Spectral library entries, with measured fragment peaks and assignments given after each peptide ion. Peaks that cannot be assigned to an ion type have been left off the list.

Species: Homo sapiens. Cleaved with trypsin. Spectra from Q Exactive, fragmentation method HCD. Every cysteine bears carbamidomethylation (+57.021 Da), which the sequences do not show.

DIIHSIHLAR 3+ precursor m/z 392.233
86.0975 [100] "imm. L/I"
88.0403 [13] "a1"
110.0726 [55] "imm. H"
175.1215 [17] "y1"
201.1258 [87] "a2"
223.1564 [6] "internal IH-CO"
225.1015 [7] "internal HS"
229.1196 [12] "b2"
246.1583 [6] "y2"
248.6552 [10] "y4²⁺"
251.1541 [21] "internal IH"
338.1862 [6] "internal IHS"
348.7140 [5] "y6²⁺"
359.2461 [12] "y3"
408.2397 [18] "y7-H2O²⁺"
417.2456 [46] "y7²⁺"
435.2760 [8] "internal IHLA"
464.7795 [6] "y8-H2O²⁺"
473.7859 [12] "y8²⁺"
496.3029 [11] "y4"
609.3943 [11] "y5"
696.4238 [40] "y6"
Match confidence: very high, 99%